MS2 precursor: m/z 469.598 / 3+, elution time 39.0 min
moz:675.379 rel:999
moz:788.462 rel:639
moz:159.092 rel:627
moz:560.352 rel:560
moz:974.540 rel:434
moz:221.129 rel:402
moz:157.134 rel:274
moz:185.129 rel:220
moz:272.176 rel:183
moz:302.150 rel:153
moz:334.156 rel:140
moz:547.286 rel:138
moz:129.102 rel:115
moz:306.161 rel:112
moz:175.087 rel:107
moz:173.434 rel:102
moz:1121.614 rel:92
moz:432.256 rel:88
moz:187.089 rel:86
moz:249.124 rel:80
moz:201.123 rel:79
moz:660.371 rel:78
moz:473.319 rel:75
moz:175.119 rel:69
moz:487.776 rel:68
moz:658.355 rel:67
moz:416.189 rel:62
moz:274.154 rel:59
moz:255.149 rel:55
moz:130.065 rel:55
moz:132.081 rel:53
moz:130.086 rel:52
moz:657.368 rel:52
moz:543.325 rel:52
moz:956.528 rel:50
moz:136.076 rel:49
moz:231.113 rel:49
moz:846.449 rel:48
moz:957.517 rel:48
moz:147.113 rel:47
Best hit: IATFWIDSGRLK
Confidence: 99%
Mods: none; Molecular formula: C66H103N17O17; Calculated mass: 1405.7718 Da; Intensity explained: 79%; Bond coverage: 8 of 11; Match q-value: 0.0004; Order taken from the database: I1-A2, G9-L11
Matched peaks: {"y1": 147.113, "y4": 473.319, "y5": 560.352, "y6": 675.379, "y7": 788.462, "y8": 974.540, "y8^2": 487.776, "y9": 1121.614, "b2": 185.129, "y1-18": 129.102, "y1-17": 130.086, "y5-17": 543.325, "y6-18": 657.368, "y6-17": 658.355, "y8-18": 956.528, "y8-17": 957.517, "a2": 157.134, "TF-28 internal": 221.129, "TF-18 internal": 231.113, "TF internal": 249.124, "FW-28 internal": 306.161, "FW internal": 334.156, "DSGR internal": 416.189, "imm. W": 159.092}

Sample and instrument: Peptides were produced with trypsin as the protease. How were the spectra acquired? On Orbitrap Fusion, using HCD.